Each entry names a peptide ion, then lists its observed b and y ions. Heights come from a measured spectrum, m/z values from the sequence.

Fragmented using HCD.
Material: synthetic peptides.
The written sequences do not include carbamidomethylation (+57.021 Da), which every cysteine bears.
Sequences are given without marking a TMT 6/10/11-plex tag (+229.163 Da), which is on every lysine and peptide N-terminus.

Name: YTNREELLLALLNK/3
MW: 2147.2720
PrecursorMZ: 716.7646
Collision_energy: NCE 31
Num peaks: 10
376.276 2 y1
490.319 4 y2
511.759 1 b6^2
603.403 4 y3
624.843 3 b8^2
681.385 4 b9^2
716.904 100 b10^2
773.446 6 b11^2
787.524 2 y5
829.988 3 b12^2

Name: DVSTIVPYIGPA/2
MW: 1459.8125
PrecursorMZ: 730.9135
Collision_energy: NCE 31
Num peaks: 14
187.108 38 y2
244.129 22 y3
345.197 1 b1
357.213 5 y4
444.266 3 b2
531.298 3 b3
617.329 11 y6
632.345 15 b4
745.429 46 b5
844.498 100 b6
941.551 3 b7
1104.614 18 b8
1217.698 7 b9
1274.719 6 b10

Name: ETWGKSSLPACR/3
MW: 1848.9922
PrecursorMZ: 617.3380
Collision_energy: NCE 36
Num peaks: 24
175.119 61 y1
335.150 6 y2
359.213 43 b1
406.187 3 y3
460.260 22 b2
503.239 45 y4
530.813 19 b5^2
574.329 24 b6^2
602.837 28 y9^2
616.324 12 y5
617.845 84 b7^2
646.340 12 b3
674.387 100 b8^2
695.877 31 y10^2
703.356 20 y6
722.914 8 b9^2
746.401 60 y11^2
758.432 37 b10^2
790.388 27 y7
838.448 37 b11^2
1147.646 3 y8
1204.667 6 y9
1234.683 6 b7
1347.767 3 b8

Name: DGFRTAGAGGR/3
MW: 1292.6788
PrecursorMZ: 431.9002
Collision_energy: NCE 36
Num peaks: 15
175.119 23 y1
289.162 17 y3
345.197 27 b1
353.198 27 b4^2
360.199 20 y4
402.219 27 b2
417.220 100 y5
467.751 13 b7^2
475.252 97 y10^2
488.258 43 y6
503.269 10 b8^2
531.780 20 b9^2
549.287 23 b3
560.291 23 b10^2
589.305 33 y7

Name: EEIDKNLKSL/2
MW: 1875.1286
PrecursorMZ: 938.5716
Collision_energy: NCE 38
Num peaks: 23
359.213 34 b1
488.255 48 b2
537.316 4 b5^2
576.392 35 y3
580.892 100 y6^2
594.337 6 b6^2
601.339 18 b3
638.405 8 y7^2
650.879 9 b7^2
689.476 17 y4
694.948 15 y8^2
716.366 78 b4
759.469 21 y9^2
803.519 20 y5
829.508 62 b8^2
873.024 21 b9^2
1073.624 11 b5
1160.777 36 y6
1187.667 23 b6
1275.804 18 y7
1300.751 14 b7
1388.888 9 y8
1517.930 6 y9

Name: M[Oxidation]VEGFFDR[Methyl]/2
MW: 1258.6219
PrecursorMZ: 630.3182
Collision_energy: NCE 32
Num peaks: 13
189.135 100 y1
304.162 2 y2
377.206 10 b1
451.230 1 y3
476.274 3 b2
605.317 7 b3
655.320 18 y5
662.338 4 b4
784.362 8 y6
809.406 7 b5
883.431 12 y7
956.475 5 b6
1071.502 16 b7

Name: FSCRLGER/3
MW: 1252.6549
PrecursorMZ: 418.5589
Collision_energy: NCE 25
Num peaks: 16
175.119 64 y1
181.095 2 y3^2
237.637 8 y4^2
304.162 3 y2
315.688 3 y5^2
361.183 46 y3
377.239 8 b1
390.705 35 b4^2
395.703 4 y6^2
439.219 9 y7^2
447.247 7 b5^2
464.271 21 b2
474.267 43 y4
475.758 12 b6^2
540.279 100 b7^2
624.301 11 b3

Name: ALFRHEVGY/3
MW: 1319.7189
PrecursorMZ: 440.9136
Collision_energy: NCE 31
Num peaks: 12
182.081 31 y1
239.103 17 y2
301.207 3 b1
359.234 16 b4^2
414.291 4 b2
427.764 35 b5^2
492.285 100 b6^2
541.819 18 b7^2
561.360 4 b3
570.330 39 b8^2
717.461 8 b4
983.562 2 b6

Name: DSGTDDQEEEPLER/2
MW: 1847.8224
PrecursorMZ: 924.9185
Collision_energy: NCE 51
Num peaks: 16
175.119 100 y1
304.162 12 y2
345.197 67 b1
417.246 4 y3
432.229 22 b2
489.251 23 b3
514.298 44 y4
590.298 16 b4
643.341 5 y5
705.325 40 b5
772.384 2 y6
820.352 42 b6
948.411 8 b7
1029.485 2 y8
1077.453 3 b8
1144.512 1 y9

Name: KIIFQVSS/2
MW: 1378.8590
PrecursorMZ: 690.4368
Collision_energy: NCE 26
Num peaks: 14
193.082 3 y2
292.150 2 y3
420.209 2 y4
480.836 13 b4^2
544.865 83 b5^2
567.277 1 y5
587.428 4 b1
594.399 100 b6^2
637.915 54 b7^2
700.512 3 b2
813.596 5 b3
960.665 3 b4
1088.723 4 b5
1187.792 1 b6

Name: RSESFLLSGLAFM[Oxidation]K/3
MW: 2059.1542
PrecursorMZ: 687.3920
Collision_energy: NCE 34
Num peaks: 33
262.159 8 y2^2
301.677 4 b3^2
335.693 27 y3^2
345.193 5 b4^2
371.212 8 y4^2
376.276 58 y1
386.271 2 b1
418.727 17 b5^2
427.754 2 y5^2
456.265 2 y6^2
475.269 49 b6^2
523.311 48 y2
531.811 51 b7^2
575.327 37 b8^2
602.346 3 b3
603.838 100 b9^2
660.380 85 b10^2
670.380 51 y3
689.378 2 b4
695.898 64 b11^2
741.417 37 y4
769.432 8 b12^2
836.446 9 b5
854.501 4 y5
911.522 8 y6
949.530 14 b6
998.554 8 y7
1062.615 7 b7
1111.638 2 y8
1149.646 3 b8
1206.668 10 b9
1319.752 3 b10
1390.789 2 b11

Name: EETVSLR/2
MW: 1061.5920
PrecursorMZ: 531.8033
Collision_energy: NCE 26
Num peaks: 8
175.119 100 y1
359.213 12 b1
488.255 29 b2
575.351 41 y5
688.371 44 b4
704.394 23 y6
775.404 71 b5
888.488 64 b6

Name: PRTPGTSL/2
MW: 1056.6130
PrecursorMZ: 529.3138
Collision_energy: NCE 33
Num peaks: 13
132.102 23 y1
219.134 73 y2
320.182 8 y3
369.727 12 b5^2
420.250 37 b6^2
463.766 100 b7^2
474.256 47 y5
483.324 11 b2
575.304 9 y6
584.372 13 b3
738.446 8 b5
839.494 19 b6
926.526 10 b7

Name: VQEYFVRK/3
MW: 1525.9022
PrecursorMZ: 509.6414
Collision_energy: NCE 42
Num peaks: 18
266.692 2 y2^2
316.226 4 y3^2
329.239 42 b1
376.276 59 y1
389.760 3 y4^2
457.297 44 b2
471.292 21 y5^2
532.377 2 y2
535.813 2 y6^2
576.324 2 b7^2
586.340 100 b3
599.843 9 y7^2
631.445 2 y3
749.403 27 b4
778.514 2 y4
896.472 12 b5
941.577 1 y5
995.540 5 b6